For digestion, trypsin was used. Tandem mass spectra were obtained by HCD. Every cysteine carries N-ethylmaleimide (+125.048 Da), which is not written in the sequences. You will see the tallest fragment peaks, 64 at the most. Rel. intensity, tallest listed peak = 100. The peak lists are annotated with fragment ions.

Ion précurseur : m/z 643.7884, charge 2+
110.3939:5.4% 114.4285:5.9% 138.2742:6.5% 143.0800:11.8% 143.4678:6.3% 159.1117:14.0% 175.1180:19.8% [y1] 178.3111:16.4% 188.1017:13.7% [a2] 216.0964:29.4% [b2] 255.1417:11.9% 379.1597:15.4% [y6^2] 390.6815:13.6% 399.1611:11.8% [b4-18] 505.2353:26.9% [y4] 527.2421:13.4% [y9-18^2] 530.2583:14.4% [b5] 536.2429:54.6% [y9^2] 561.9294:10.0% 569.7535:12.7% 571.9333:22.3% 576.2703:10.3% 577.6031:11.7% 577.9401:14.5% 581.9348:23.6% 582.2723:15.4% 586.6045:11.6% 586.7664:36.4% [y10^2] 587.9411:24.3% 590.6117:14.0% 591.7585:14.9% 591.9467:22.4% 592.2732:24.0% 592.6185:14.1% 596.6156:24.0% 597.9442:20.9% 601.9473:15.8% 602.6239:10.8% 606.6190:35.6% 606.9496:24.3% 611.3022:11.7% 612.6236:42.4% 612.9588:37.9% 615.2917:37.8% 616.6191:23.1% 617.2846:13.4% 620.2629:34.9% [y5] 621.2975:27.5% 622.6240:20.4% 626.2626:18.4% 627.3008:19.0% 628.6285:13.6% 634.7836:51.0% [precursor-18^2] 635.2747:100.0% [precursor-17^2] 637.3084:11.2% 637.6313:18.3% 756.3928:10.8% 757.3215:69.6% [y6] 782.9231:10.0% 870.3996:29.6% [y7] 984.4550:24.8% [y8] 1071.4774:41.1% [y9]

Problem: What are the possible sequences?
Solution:
#1 NTSNLHDNSER, probability 99%

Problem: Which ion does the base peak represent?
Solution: You are looking at precursor-17^2 at m/z 635.2747, which corresponds to the whole peptide after loss of ammonia.

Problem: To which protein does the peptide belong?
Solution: Lysophospholipase NTE1 (FGENESH: predicted gene_5.496, A0A0K3CEY8, Rhodotorula toruloides), residues 716 to 726; the same sequence is also encoded elsewhere (other genes: 1).